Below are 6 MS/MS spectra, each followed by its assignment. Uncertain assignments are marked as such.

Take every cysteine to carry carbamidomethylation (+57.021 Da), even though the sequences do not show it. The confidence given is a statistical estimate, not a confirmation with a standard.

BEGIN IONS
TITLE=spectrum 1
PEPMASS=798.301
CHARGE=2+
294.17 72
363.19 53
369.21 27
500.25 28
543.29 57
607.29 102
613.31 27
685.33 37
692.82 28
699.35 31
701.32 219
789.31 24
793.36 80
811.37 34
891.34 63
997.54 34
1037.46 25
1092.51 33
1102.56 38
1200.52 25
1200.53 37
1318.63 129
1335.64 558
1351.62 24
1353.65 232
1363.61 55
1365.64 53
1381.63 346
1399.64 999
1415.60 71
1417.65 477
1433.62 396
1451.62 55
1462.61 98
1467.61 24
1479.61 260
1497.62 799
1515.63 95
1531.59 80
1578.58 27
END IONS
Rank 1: RHS[Phospho]HSHS[Phospho]PM[Oxidation]STR
Match confidence: 70%
Also possible: RHS[Phospho]HS[Phospho]HSPM[Oxidation]STR 5%; RHSHS[Phospho]HS[Phospho]PM[Oxidation]STR 5%
The doubt is over which residue is modified.
Matched peaks under the best match:
294.17	b2
363.19	y3
500.25	b4-H3PO4
543.29	y5-CH4SO
607.29	y5
789.31	precursor-H2O++
891.34	b7-H3PO4
1037.46	y9-H3PO4

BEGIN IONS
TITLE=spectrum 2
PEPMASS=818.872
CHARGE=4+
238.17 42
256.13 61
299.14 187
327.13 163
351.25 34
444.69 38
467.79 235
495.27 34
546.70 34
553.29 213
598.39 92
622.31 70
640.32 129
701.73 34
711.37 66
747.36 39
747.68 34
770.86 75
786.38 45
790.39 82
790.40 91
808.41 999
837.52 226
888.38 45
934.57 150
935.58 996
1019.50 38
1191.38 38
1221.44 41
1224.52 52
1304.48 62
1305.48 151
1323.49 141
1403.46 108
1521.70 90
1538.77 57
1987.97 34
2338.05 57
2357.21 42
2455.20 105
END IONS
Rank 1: YYVNTTTNETTWERPSSSPGIPAS[Phospho]PGSHR
Match confidence: 40%
Also possible: YYVNTTTNETTWERPSSS[Phospho]PGIPASPGSHR 10%
The doubt is over which residue is modified.
Matched peaks under the best match:
299.14	a2
327.13	b2
444.69	y8++
553.29	y5
622.31	y6-H3PO4
790.40	y8-H3PO4
888.38	y8
1987.97	y19-H3PO4

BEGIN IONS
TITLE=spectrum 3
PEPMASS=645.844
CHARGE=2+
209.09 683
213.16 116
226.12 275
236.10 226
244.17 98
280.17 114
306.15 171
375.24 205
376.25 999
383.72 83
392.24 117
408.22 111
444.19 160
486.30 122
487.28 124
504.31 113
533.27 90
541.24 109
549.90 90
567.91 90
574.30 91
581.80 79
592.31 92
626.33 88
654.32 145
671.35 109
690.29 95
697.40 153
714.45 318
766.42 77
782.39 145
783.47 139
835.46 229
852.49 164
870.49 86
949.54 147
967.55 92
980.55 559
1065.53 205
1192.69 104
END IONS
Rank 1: LVTIS[Phospho]PNNKPK
Match confidence: 98%
PTMs: phosphorylation on S5
Elemental formula: C54H96N15O19P
Backbone bonds with an ion: 4 of 10
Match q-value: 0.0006
Source protein: DENN domain-containing protein 5A (DENND5A, Q6IQ26)
Matched peaks:
213.16	b2
244.17	y2
383.72	y7-H3PO4++
486.30	y4
697.40	y6
766.42	y7-H3PO4
949.54	b9-H3PO4
980.55	y9-H3PO4

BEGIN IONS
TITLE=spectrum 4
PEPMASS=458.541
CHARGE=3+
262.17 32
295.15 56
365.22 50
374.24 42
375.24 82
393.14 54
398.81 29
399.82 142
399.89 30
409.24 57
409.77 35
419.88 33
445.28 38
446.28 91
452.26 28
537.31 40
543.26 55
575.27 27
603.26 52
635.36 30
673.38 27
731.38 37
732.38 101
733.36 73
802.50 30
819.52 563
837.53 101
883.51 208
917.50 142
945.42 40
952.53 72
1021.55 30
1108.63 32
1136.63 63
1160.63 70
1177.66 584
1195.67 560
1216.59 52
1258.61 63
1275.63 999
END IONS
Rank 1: S[Phospho]RS[Phospho]PLLNDRR
Match confidence: 90%
PTMs: phosphorylation on S1 and phosphorylation on S3
Elemental formula: C49H90N20O22P2
Backbone bonds with an ion: 2 of 9
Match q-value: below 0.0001
Source protein: Serine/threonine-protein kinase PRP4 homolog (PRP4K, Q13523)
Matched peaks:
543.26	y4-NH3
603.26	b5-H3PO4
673.38	y5
883.51	y7
945.42	b8-H3PO4
952.53	y8-H3PO4
1108.63	y9-H3PO4

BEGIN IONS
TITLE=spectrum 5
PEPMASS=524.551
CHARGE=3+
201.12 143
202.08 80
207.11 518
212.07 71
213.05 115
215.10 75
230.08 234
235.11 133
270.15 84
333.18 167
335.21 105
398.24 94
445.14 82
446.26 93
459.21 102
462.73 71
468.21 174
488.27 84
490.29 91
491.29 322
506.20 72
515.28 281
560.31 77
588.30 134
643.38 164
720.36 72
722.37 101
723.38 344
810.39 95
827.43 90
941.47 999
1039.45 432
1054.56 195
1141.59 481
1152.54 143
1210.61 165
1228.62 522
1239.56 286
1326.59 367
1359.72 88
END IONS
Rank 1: FSSINS[Phospho]DKS[Phospho]LGEK
Match confidence: 85%
Also possible: FSS[Phospho]INSDKS[Phospho]LGEK 10%
The doubt is over which residue is modified.
PTMs: phosphorylation on S6 and phosphorylation on S9
Elemental formula: C60H100N16O29P2
Backbone bonds with an ion: 3 of 12
Source protein: Synergin gamma (SYNRG, Q9UMZ2)
Matched peaks under the best match:
207.11	a2
235.11	b2
333.18	y3
446.26	y4
515.28	y5-H3PO4
643.38	y6-H3PO4
1039.45	y9-H3PO4
1152.54	y10-H3PO4
1239.56	y11-H3PO4
1326.59	y12-H3PO4

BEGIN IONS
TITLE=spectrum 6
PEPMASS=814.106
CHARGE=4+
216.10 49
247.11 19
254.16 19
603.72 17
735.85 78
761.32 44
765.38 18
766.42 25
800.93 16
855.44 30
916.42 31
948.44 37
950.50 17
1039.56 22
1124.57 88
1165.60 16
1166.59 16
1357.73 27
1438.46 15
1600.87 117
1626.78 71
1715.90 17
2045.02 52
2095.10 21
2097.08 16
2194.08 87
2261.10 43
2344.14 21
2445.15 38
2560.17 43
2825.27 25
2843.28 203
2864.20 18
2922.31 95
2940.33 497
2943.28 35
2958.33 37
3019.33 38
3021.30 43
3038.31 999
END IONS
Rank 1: SQPPGEDS[Phospho]DTDVDDDSRPPGRPAEVHLER
Match confidence: 80%
Also possible: SQPPGEDSDT[Phospho]DVDDDSRPPGRPAEVHLER 10%
The doubt is over which residue is modified.
Source protein: Mediator of DNA damage checkpoint protein 1 (MDC1, Q14676)
Matched peaks under the best match:
216.10	b2
254.16	int RP
765.38	y6-NH3
800.93	y14++
950.50	y8
1357.73	y12
1600.87	y14
1715.90	y15
2045.02	y18
2261.10	y20
2445.15	y22-H3PO4
2560.17	y23-H3PO4
2843.28	y26-H3PO4
2940.33	y27-H3PO4
3021.30	y27-NH3
3038.31	y27

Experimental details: This one is from Homo sapiens. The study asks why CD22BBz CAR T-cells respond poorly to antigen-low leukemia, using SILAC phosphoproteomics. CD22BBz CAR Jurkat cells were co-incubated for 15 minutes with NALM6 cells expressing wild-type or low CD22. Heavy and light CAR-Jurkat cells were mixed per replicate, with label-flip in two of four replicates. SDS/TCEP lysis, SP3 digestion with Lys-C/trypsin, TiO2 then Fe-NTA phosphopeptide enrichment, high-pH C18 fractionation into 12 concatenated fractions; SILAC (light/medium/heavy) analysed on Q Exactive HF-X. The proteins underwent trypsin digestion. The measurements were made on Q Exactive HF-X. The software merged each recognised isotope cluster into one peak at charge 1.